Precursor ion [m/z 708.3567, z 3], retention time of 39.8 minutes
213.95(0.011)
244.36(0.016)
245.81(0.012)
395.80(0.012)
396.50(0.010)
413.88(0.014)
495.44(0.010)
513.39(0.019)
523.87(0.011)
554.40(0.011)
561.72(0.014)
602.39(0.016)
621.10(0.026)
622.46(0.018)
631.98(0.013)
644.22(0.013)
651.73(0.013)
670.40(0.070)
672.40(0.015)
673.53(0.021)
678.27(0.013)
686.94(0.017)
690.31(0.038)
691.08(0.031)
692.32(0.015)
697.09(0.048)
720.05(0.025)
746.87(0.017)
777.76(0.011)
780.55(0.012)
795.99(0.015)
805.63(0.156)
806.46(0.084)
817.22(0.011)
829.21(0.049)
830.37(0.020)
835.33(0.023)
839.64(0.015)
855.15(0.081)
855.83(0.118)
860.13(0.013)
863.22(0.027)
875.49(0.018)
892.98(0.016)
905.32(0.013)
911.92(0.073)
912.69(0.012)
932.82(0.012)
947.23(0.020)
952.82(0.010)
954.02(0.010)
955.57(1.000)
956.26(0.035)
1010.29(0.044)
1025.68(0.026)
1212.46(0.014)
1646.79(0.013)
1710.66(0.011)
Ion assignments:
mz,ion
670.40,y17^3
720.05,y11^2
805.63,y13^2
855.83,y14^2
911.92,y15^2
955.57,y16^2
Interpretation: NVSLVGDFTEWKPVEM(ox)QK [90%]
Mods: oxidation on M16 | Molecular formula: C95H147N23O30S | Precursor mass error: +3.7 ppm | Explained intensity: 57% | Bonds covered: 6 of 17 | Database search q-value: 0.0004 | Protein's organism: Trichococcus patagoniensis | Residues the ladder does not order: G6-D7, F8-K18

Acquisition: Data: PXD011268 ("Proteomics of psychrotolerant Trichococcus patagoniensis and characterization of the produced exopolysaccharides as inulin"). This sample is of Trichococcus patagoniensis origin. Experimental condition: strain: DSM 18806T; material: cells; treatment: growth at 0 °C; extract: French press lysate, in-gel tryptic digest; fraction: gel slice b. Enzymatic digestion was performed using trypsin. Acquired on LTQ Orbitrap with CID. Low-resolution MS/MS; allow 0.5 m/z on fragment masses.